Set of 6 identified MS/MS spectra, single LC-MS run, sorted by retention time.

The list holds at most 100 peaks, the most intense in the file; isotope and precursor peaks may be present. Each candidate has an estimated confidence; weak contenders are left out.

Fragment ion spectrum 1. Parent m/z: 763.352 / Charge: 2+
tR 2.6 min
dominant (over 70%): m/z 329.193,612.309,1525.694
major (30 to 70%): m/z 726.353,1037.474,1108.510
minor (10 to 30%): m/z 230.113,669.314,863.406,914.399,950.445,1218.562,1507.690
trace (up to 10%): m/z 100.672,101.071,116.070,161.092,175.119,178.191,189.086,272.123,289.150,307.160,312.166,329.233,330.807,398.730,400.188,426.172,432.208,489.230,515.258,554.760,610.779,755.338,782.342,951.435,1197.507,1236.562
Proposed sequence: STTQASSHNPGEPGR, secure
Bonds covered: 11 of 14; Observed mass: 1524.689 Da
Assigned peaks:
612.309  y6
1525.694  p
329.193  y3
1037.474  y10
1108.510  y11
726.353  y7
914.399  b9
863.406  y8
950.445  y9
1218.562  y12-H2O
230.113  int TQ
669.314  y13++
312.166  y3-NH3
189.086  b2
272.123  b3-H2O
1236.562  y12
782.342  b8-H2O
426.172  int SSHN
175.119  y1
161.092  a2
432.208  y8++
1197.507  b12
489.230  b5
400.188  b4-H2O
515.258  y5
554.760  y11++
101.071  imm(Q)

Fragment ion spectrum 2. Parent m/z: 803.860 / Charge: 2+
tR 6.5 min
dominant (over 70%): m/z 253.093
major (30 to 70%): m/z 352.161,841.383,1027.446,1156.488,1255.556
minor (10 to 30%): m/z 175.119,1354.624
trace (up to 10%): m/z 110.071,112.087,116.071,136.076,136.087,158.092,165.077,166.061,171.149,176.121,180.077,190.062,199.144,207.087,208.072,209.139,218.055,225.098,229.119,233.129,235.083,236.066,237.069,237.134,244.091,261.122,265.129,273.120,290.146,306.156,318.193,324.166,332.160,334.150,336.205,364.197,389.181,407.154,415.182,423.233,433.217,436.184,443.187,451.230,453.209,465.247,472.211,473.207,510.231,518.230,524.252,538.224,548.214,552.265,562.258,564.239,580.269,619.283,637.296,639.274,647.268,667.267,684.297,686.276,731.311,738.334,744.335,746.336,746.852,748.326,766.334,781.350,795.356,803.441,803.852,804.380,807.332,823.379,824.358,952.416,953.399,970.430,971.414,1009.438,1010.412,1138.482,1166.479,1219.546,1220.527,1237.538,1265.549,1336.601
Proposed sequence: DHVVEGEPYAGYDR, secure
Bonds covered: 11 of 13; Observed mass: 1605.705 Da
Assigned peaks:
253.093  b2
352.161  b3
1255.556  y11
841.383  y7
1027.446  y9
1156.488  y10
1354.624  y12
175.119  y1
451.230  b4
225.098  a2
334.150  b3-H2O
580.269  b5
235.083  b2-H2O
1138.482  y10-H2O
824.358  y7-NH3
510.231  y4
110.071  imm(H)
766.334  b7
970.430  y8
667.267  int PYAGYD
209.139  int HV-CO
237.134  int HV
433.217  b4-H2O
332.160  int PYA
423.233  a4
564.239  y5-NH3
1237.538  y11-H2O
233.129  int PY-CO
324.166  a3
562.258  b5-H2O
637.296  b6
261.122  int PY
952.416  y8-H2O
273.120  y2-NH3
436.184  y3-NH3
453.209  y3
744.335  y6
389.181  int PYAG
290.146  y2
136.076  imm(Y)
336.205  int HVV
465.247  int HVVE
171.149  int VV-CO
199.144  int VV
407.154  int AGYD
415.182  int VEGE
823.379  y7-H2O
1009.438  y9-H2O
619.283  b6-H2O
112.087  imm(R-NH3)
748.326  b7-H2O
1010.412  y9-NH3
158.092  y1-NH3
229.119  int VE
953.399  y8-NH3
176.121  y1 isotope

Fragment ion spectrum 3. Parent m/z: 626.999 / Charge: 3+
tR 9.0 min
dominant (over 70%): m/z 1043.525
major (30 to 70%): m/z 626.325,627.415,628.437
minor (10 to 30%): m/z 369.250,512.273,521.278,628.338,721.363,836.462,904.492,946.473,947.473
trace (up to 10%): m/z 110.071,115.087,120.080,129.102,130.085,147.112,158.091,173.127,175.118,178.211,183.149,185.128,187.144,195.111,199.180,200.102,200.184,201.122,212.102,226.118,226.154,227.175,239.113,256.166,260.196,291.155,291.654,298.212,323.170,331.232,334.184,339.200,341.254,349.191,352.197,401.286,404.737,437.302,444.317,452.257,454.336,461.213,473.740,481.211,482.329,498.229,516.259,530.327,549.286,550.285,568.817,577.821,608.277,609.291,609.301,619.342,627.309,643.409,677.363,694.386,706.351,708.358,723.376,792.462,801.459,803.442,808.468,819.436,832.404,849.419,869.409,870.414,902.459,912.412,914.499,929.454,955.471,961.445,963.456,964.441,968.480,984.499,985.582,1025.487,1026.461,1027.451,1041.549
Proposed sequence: KPTQGNPLPPQIFNGDR, secure
Bonds covered: 9 of 16; Observed mass: 1877.975 Da
Assigned peaks:
1043.525  y9
836.462  b8
946.473  y8
721.363  y6
849.419  y7
175.118  y1
608.277  y5
723.376  b7
473.740  y8++
808.468  a8
498.229  int PTQGN
323.170  int PPQ
609.301  b6-NH3
226.118  int PQ
706.351  b7-NH3
819.436  b8-NH3
461.213  y4
226.154  b2
120.080  imm(F)
339.200  int PQI
929.454  y8-NH3
158.091  y1-NH3
195.111  int PP
212.102  int NP

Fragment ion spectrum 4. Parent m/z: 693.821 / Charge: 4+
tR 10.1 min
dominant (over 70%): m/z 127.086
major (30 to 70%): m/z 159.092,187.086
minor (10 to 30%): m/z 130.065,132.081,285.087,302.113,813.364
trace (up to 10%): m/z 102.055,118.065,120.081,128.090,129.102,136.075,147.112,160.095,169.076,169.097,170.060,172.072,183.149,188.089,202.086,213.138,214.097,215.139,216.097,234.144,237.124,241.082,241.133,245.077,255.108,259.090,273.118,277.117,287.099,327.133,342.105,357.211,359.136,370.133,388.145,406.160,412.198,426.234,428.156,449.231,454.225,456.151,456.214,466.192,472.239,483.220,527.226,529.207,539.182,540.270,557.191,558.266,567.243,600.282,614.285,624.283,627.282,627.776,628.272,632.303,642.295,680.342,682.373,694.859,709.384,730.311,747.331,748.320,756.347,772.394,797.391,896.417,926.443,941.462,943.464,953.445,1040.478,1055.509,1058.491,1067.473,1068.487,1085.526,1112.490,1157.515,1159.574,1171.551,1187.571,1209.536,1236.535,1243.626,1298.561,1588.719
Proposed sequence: KIDDPIDEEEEFEELKGSEPHMR, probable
Bonds covered: 10 of 22; Observed mass: 2771.255 Da
Assigned peaks:
813.364  y7
540.270  y4
472.239  b4
941.462  y8
102.055  imm(E)
926.443  b8
357.211  b3
120.081  imm(F)
756.347  y6
454.225  b4-H2O
797.391  b7
1588.719  y13
682.373  b6

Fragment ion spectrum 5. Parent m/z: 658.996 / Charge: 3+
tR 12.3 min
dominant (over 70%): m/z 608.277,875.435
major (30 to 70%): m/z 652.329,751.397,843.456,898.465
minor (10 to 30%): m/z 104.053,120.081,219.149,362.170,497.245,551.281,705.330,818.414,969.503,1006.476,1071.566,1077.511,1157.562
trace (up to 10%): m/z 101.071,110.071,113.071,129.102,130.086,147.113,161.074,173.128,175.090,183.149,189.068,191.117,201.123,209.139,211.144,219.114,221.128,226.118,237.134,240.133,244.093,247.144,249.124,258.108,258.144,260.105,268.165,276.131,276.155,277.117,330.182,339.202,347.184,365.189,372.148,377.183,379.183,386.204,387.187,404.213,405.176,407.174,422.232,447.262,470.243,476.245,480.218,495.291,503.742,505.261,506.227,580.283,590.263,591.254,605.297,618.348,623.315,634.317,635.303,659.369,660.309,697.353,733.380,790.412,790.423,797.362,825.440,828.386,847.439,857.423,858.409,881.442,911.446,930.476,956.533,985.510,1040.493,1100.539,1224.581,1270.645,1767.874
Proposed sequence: HVQDQPLGMAFVTFQEK, secure
Bonds covered: 15 of 16; Observed mass: 1973.966 Da
Assigned peaks:
608.277  b5
875.435  b8
652.329  y5
898.465  y7
751.397  y6
120.081  imm(F)
1157.562  y10
969.503  y8
219.149  int FV-CO
705.330  b6
551.281  y4
818.414  b7
1077.511  b10
1006.476  b9
104.053  imm(M)
480.218  b4
387.187  y3-NH3
247.144  int FV
404.213  y3
183.149  int PL-CO
386.204  y3-H2O
790.423  a7
347.184  b3-H2O
268.165  int PLG
237.134  b2
201.123  int VT
858.409  b8-NH3
249.124  int TF
1100.539  y9
258.144  y2-H2O
191.117  int AF-CO
110.071  imm(H)
209.139  a2
258.108  int QE
506.227  int TFQE
580.283  a5
503.742  b9++
377.183  int TFQ
276.155  y2
1224.581  b11
219.114  int AF
260.105  int GMA
365.189  b3
590.263  b5-H2O
847.439  a8
591.254  b5-NH3
189.068  int GM
147.113  y1
1270.645  y11
476.245  y8-H2O++
635.303  y5-NH3
161.074  int GM-CO
372.148  int QDQ
129.102  y1-H2O
101.071  imm(Q)
211.144  int PL
634.317  y5-H2O
221.128  int TF-CO
857.423  b8-H2O
407.174  int GMAF
173.128  int VT-CO
339.202  int QPL
405.176  int FQE
130.086  y1-NH3
226.118  int QP
470.243  int PLGMA
733.380  y6-H2O
244.093  int QD
881.442  y7-NH3

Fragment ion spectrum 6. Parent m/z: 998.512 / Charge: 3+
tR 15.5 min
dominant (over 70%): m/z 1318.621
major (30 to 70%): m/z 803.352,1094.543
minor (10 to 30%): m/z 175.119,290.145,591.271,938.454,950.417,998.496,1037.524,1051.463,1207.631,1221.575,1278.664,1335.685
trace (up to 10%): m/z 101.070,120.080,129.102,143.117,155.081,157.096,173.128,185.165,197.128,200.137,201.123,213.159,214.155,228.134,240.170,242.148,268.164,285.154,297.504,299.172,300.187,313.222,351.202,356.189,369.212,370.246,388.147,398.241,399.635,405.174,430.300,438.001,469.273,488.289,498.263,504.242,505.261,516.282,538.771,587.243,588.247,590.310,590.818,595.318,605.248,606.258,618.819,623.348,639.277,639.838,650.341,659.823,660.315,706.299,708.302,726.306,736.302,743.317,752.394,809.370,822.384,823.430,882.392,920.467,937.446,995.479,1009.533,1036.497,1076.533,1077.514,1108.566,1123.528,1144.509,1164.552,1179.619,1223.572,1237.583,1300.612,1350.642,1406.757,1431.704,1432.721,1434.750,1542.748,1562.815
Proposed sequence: VLSVSHEADVGLAGVQLPGLTFPDSVDDR, secure
Bonds covered: 25 of 28; Observed mass: 2992.514 Da
Assigned peaks:
1318.621  y12
1094.543  b11
803.352  y7
591.271  y5
1335.685  b14
1051.463  y9
1207.631  b12
290.145  y2
1037.524  b10
938.454  b9
950.417  y8
175.119  y1
1278.664  b13
1221.575  y11
1434.750  b15
823.430  b8
268.164  int LPG
1300.612  y12-H2O
155.081  int PG
752.394  b7
228.134  int VQ
1562.815  b16
659.823  y12++
1164.552  y10
129.102  int VG-CO
242.148  int QL
1431.704  y13
214.155  int QL-CO
285.154  int GVQ
201.123  int LS
185.165  a2
101.070  imm(Q)
157.096  int VG
405.174  y3
1076.533  b11-H2O
369.212  int PGLT
639.838  b13++
516.282  int PGLTF
398.241  int GVQL
595.318  b12-H2O++
173.128  int LS-CO
538.771  b11-H2O++
299.172  int GLAG
213.159  b2
706.299  y6
623.348  b6
1542.748  y14-NH3
120.080  imm(F)
1009.533  a10
356.189  int AGVQ
1406.757  a15
300.187  b3
388.147  y3-NH3
504.242  y4
200.137  int VQ-CO

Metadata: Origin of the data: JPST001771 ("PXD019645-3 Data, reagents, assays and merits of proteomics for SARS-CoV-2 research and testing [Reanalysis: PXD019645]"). Cleavage enzyme: trypsin. Data were collected on Orbitrap Fusion Lumos.